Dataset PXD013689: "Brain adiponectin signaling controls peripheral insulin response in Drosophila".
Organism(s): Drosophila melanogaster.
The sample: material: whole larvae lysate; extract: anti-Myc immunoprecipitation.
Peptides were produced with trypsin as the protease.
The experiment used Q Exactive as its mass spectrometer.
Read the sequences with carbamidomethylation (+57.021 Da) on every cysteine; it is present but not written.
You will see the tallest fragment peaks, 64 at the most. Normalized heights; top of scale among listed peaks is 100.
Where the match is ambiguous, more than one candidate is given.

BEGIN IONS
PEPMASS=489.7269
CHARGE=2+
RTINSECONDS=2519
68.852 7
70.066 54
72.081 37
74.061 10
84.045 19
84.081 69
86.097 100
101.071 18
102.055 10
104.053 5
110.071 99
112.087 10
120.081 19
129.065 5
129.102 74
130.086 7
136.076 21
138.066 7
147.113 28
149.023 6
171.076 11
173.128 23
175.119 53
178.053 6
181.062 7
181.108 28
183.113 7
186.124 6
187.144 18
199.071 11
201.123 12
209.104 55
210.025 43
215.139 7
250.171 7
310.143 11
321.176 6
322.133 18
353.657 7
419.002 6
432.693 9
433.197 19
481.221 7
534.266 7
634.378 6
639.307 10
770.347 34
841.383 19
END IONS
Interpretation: HAMSVYDR, probability 98%
Modified residues: none; Calculated monoisotopic mass: 977.4389 Da; Precursor error: +0.4 ppm; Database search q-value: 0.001; Protein match: Pre-mRNA-splicing factor syf1 homolog (fand, A1Z9G2); Protein positions: 610-617; Organism: Drosophila melanogaster; Precursor neutral mass: 977.439 Da
Annotation: 72.081 [V immonium] | 104.053 [M immonium] | 110.071 [H immonium] | 112.087 [R-NH3 immonium] | 136.076 [Y immonium] | 175.119 [y1] | 181.108 [a2] | 209.104 [b2] | 322.133 [b3-H2O] | 534.266 [y4-H2O] | 639.307 [y5] | 770.347 [y6] | 841.383 [y7]